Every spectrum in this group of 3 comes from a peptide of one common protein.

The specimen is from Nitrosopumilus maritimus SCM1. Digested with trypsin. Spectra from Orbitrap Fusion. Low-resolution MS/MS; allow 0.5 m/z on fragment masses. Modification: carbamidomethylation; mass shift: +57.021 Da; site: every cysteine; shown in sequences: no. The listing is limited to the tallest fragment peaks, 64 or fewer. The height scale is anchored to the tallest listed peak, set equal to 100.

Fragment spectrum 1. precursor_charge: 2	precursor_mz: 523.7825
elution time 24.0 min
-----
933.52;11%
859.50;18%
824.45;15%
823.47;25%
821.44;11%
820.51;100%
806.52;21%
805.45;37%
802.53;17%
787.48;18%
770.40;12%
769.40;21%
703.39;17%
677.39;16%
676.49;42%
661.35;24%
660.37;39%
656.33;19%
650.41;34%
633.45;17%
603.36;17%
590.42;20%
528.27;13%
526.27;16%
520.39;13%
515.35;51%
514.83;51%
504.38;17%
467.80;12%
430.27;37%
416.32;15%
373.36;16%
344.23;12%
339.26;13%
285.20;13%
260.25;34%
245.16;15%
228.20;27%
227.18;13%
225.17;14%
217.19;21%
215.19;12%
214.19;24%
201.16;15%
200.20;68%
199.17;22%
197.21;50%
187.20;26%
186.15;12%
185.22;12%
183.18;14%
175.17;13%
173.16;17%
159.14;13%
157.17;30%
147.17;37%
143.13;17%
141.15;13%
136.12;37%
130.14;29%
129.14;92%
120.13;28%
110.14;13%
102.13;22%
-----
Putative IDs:
1. QLEGDMLLK (very high, 99%)
Explained peaks: 129.14: y1-H2O | 514.83: parent-H2O 2+ | 676.49: y6 | 147.17: y1 | 805.45: y7 | 260.25: y2 | 214.19: a2 | 769.40: b7-H2O | 806.52: y7 iso1 | 656.33: b6-H2O | 787.48: b7 or y7-H2O | 504.38: y4 | 373.36: y3 | 677.39: y6 iso1 | 526.27: b5-NH3 | 225.17: b2-NH3

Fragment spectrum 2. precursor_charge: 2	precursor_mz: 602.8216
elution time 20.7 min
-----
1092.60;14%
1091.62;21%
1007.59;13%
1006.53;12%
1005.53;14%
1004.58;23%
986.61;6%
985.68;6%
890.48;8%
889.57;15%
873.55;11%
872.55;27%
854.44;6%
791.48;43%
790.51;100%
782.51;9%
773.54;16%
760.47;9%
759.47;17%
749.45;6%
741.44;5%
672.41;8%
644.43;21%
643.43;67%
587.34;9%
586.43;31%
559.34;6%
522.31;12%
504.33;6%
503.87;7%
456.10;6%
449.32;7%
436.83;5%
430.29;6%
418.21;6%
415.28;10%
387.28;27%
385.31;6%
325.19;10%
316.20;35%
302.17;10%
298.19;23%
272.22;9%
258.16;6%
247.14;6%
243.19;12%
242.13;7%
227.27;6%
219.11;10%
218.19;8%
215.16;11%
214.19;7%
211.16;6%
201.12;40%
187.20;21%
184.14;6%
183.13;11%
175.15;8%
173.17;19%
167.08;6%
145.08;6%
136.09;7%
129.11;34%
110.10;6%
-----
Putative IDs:
1. ISDVFGPTVNR (very high, 99%)
Explained peaks: 790.51: y7 | 643.43: y6 | 791.48: y7 iso1 | 201.12: b2 | 316.20: b3 | 586.43: y5 | 872.55: y8-NH3 | 387.28: a4 | 1004.58: y9 | 298.19: b3-H2O | 1091.62: y10 | 644.43: y6 iso1 | 173.17: a2 | 773.54: y7-NH3 | 889.57: y8 | 1005.53: y9 iso1 | 1092.60: y10 iso1 | 183.13: b2-H2O | 873.55: y8-NH3 iso1 | 415.28: b4 | 272.22: y2-NH3 | 587.34: y5 iso1 | 175.15: y1 | 890.48: y8 iso1

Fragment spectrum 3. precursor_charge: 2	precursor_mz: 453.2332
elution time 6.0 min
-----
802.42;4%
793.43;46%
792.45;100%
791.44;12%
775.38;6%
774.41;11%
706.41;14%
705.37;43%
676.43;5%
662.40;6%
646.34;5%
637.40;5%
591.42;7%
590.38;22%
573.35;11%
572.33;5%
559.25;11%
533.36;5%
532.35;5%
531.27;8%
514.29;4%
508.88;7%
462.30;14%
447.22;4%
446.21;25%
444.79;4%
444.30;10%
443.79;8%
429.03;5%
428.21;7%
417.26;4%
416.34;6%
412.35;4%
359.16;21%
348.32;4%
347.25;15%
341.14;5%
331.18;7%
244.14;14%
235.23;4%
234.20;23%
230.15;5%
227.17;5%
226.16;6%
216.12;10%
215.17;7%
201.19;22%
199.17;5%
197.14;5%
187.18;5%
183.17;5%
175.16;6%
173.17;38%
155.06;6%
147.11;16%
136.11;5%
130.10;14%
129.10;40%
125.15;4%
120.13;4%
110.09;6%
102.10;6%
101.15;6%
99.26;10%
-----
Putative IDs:
1. LSDQDISK (very high, 99%)
Explained peaks: 792.45: y7 | 793.43: y7 iso1 | 705.37: y6 | 129.10: y1-H2O | 173.17: a2 | 234.20: y2 | 201.19: b2 | 590.38: y5 | 147.11: y1 | 347.25: y3 | 706.41: y6 iso1 | 462.30: y4 | 559.25: b5 | 573.35: y5-NH3 | 774.41: y7-H2O | 216.12: y2-H2O | 531.27: a5 | 591.42: y5 iso1 | 572.33: y5-H2O | 183.17: b2-H2O

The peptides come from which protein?
histidine kinase (Nmar_1766, A9A3W2).

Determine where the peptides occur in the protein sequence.
QLEGDMLLK (385-393), LSDQDISK (418-425), ISDVFGPTVNR (518-528).

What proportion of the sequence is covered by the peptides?
Out of 591 residues, 28; that is 5%.